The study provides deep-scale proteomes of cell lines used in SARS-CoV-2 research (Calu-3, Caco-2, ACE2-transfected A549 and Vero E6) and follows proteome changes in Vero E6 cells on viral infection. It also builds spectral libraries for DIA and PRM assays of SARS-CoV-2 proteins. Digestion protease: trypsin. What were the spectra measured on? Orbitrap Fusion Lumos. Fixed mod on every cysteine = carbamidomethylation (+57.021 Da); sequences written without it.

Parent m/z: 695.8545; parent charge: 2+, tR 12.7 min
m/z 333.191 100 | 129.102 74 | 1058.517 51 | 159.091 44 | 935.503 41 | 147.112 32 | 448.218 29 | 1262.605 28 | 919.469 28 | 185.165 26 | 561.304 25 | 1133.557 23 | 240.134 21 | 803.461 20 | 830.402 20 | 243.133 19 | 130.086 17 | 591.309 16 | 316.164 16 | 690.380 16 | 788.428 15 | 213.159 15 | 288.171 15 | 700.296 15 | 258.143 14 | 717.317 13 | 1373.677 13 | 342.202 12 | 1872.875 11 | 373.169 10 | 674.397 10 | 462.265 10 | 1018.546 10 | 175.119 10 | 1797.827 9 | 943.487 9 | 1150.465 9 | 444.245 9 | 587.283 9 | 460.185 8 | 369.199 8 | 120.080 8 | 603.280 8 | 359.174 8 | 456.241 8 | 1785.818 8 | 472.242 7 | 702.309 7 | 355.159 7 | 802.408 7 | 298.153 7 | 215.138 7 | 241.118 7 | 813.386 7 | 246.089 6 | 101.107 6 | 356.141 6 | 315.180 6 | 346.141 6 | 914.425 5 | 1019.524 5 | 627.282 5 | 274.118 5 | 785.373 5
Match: KEDVMNILDWK
Confidence in the match: 99%
Not ruled out: none in contention
Modified residues: none
Elemental formula: C62H99N15O19S
Observed mass: 1389.694 Da
Labelled peaks: y2 (333.191), y1-18 (129.102), b9 (1058.517), imm(W) (159.091), y1 (147.112), y3 (448.218), y10 (1262.605), y7 (919.469), y4 (561.304), y9 (1133.557), b2-18 (240.134), b7 (830.402), y1-17 (130.086), y2-17 (316.164), y6 (788.428), b6-17 (700.296), b2 (258.143), b6 (717.317), int. ILD (342.202), b3 (373.169), y5 (674.397), y8 (1018.546), b8 (943.487), a4 (444.245), int. DVMN (460.185), b5 (603.280), int. MNI (359.174), int. NILD (456.241), b4 (472.242), b3-18 (355.159), a7 (802.408), b2-17 (241.118), b7-17 (813.386), int. MN (246.089), a1 (101.107), b3-17 (356.141), y2-18 (315.180), int. DVM (346.141)